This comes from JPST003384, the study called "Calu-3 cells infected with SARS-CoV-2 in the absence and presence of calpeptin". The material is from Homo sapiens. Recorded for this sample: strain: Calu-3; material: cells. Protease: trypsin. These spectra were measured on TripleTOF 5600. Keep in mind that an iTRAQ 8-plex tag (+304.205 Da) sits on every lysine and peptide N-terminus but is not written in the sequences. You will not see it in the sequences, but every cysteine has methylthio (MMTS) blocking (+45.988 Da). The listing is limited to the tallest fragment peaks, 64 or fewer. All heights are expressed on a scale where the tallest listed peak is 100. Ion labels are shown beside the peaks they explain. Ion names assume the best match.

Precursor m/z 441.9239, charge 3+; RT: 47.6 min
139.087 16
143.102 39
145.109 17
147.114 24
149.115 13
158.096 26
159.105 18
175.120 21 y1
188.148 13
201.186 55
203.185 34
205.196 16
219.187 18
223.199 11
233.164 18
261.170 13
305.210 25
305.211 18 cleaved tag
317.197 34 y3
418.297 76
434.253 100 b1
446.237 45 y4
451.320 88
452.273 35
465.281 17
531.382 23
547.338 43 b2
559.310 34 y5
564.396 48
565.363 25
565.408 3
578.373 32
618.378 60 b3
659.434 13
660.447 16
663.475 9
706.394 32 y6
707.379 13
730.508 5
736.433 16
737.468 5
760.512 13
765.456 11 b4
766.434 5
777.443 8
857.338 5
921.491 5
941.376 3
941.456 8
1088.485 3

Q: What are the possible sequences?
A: ELAFLEAAR 99%

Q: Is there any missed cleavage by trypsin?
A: None.

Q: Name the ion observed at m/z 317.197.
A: That peak, m/z 317.197, is y3: the last 3 residues (AAR), charge 1+.

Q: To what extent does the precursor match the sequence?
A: Calculation gives m/z 441.9240, hence an error of -0.2 ppm.

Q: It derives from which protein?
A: Ethanolamine-phosphate cytidylyltransferase (PCYT2, Q99447), residues 367 to 375.